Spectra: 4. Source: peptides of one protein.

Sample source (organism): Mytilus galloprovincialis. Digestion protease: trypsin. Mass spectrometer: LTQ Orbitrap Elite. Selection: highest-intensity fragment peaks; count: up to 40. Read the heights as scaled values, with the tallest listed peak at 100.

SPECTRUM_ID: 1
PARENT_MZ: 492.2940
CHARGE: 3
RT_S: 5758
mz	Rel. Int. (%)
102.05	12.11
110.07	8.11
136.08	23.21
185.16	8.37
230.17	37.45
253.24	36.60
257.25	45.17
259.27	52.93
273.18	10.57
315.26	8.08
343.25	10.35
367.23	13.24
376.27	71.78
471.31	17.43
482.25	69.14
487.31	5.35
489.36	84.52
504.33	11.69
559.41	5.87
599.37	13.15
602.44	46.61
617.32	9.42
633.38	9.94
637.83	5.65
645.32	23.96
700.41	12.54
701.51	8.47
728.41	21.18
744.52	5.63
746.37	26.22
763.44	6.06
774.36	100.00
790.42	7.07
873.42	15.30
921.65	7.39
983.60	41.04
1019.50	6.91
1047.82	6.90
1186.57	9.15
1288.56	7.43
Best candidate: [TMT6plex]-HDYEVIIK[TMT6plex]
Posterior probability: 0.99
Interpreted peaks:
ion	m/z
y1	376.27
y2	489.36
y3	602.44
y4	701.51
b1	367.23
b2	482.25
b3	645.32
b4	774.36
b5	873.42
a3	617.32
a4	746.37
E immonium	102.05
H immonium	110.07
Y immonium	136.08
whole tag	230.17

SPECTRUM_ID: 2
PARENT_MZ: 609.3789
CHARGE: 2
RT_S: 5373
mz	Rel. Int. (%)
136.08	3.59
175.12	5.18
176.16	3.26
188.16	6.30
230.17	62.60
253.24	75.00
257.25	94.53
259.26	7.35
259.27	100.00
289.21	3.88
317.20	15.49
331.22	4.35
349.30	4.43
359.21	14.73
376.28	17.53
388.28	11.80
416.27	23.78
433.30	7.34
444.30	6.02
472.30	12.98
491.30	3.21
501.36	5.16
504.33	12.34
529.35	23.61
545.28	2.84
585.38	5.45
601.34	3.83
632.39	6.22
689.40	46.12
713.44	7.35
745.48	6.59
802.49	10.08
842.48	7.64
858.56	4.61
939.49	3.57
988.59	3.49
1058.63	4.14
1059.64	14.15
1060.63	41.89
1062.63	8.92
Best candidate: [TMT6plex]-SVLPTDK[TMT6plex]
Posterior probability: 0.95
Interpreted peaks:
ion	m/z
y1	376.28
y2	491.30
y4	689.40
y5	802.49
b1	317.20
b2	416.27
b3	529.35
b6	842.48
a1	289.21
a2	388.28
a3	501.36
whole tag	230.17

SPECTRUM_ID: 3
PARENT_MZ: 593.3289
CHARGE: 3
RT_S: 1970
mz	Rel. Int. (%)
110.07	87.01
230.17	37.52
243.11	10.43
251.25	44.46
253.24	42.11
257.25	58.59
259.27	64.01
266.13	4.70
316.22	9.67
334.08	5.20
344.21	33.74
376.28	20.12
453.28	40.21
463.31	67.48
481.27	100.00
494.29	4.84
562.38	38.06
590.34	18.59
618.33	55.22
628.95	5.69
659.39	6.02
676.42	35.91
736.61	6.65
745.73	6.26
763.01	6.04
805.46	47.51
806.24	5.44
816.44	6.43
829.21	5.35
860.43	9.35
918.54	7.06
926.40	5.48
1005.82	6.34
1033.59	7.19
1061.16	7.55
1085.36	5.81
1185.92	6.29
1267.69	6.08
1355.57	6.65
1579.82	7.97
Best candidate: [TMT6plex]-NHHQNLENVSK[TMT6plex]
Posterior probability: 0.99
Interpreted peaks:
ion	m/z
y1	376.28
y2	463.31
y3	562.38
y4	676.42
y5	805.46
y6	918.54
b1	344.21
b2	481.27
b3	618.33
b5	860.43
y4-17	659.39
a1	316.22
a2	453.28
a3	590.34
QN internal	243.11
HQ internal	266.13
H immonium	110.07
whole tag	230.17

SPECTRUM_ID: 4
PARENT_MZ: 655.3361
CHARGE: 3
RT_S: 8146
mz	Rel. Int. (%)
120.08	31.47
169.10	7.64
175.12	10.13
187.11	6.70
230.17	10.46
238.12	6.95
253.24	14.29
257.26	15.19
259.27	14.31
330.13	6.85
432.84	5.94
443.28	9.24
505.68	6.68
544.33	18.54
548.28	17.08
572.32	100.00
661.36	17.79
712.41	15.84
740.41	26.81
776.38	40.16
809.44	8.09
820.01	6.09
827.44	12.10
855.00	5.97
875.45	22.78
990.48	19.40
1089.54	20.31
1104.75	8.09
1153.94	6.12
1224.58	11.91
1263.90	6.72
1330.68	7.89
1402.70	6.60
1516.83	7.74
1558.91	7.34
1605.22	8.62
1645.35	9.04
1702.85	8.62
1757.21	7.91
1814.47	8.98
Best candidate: [TMT6plex]-GVGEPASFDVDLSQASR
Posterior probability: 0.99
Interpreted peaks:
ion	m/z
y1	175.12
y5	548.28
y6	661.36
y7	776.38
y8	875.45
y9	990.48
y11	1224.58
b3	443.28
b4	572.32
b6	740.41
b7	827.44
b9	1089.54
b15	1702.85
b7-18	809.44
a4	544.33
a6	712.41
PA internal	169.10
DVD internal	330.13
F immonium	120.08
whole tag	230.17

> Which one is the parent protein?
Filamin (MGAL_10B000650, A0A8B6DL76).